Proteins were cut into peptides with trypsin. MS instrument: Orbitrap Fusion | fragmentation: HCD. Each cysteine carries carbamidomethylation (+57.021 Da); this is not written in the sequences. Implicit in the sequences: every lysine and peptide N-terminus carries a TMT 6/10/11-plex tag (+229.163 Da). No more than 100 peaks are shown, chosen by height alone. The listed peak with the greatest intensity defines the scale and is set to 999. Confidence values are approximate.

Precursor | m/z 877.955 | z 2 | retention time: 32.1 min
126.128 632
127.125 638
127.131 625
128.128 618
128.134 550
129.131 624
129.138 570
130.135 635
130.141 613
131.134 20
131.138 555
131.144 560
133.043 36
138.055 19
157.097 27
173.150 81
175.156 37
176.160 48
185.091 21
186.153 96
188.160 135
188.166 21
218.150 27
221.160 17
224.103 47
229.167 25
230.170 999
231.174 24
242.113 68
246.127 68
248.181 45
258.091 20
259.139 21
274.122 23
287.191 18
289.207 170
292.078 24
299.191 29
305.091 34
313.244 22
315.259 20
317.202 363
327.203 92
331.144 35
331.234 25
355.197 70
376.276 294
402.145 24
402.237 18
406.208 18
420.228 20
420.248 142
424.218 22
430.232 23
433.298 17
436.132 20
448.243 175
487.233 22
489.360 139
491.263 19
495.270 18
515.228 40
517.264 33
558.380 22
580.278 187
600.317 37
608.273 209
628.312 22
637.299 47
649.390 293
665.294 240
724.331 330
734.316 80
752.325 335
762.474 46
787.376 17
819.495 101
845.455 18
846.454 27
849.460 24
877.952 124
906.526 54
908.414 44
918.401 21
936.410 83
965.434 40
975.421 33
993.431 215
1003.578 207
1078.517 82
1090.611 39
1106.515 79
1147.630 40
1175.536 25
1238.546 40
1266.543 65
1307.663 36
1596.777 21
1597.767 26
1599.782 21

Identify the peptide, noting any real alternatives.
SMCGSPSGICLK
ID confidence: very high

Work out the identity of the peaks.
reporter ion (126.128); reporter ion (127.125); reporter ion (127.131); reporter ion (128.128); reporter ion (128.134); reporter ion (129.131); reporter ion (129.138); reporter ion (130.135); reporter ion (130.141); reporter ion (131.134); reporter ion (131.138); reporter ion (131.144); imm(C(cam)) (133.043); int SP-CO (157.097); int SP (185.091); int GSP-H2O (224.103); whole tag (230.170); whole tag iso1 (231.174); int GSP (242.113); int IC-CO (246.127); int IC (274.122); a1+ (289.207); int MC (292.078); int CGS (305.091); b1+ (317.202); int GIC (331.144); int PSGI (355.197); y1+ (376.276); int CGSP (402.145); a2+ (420.248); b2-H2O+ (430.232); int MCGS (436.132); b2+ (448.243); y2+ (489.360); int PSGIC (515.228); a3+ (580.278); b3+ (608.273); int PSGICL (628.312); a4+ (637.299); y3+ (649.390); b4+ (665.294); a5+ (724.331); b5-H2O+ (734.316); b5+ (752.325); y4+ (762.474); y5+ (819.495); precursor++ (877.952); y6+ (906.526); a7+ (908.414); b7-H2O+ (918.401); b7+ (936.410); a8+ (965.434); b8-H2O+ (975.421); b8+ (993.431); y7+ (1003.578); a9+ (1078.517); y8+ (1090.611); b9+ (1106.515); y9+ (1147.630); a10+ (1238.546); b10+ (1266.543); y10+ (1307.663)

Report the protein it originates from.
Integrin subunit alpha 6 (Itga6, A0ABK0LL92), residues 526 to 537.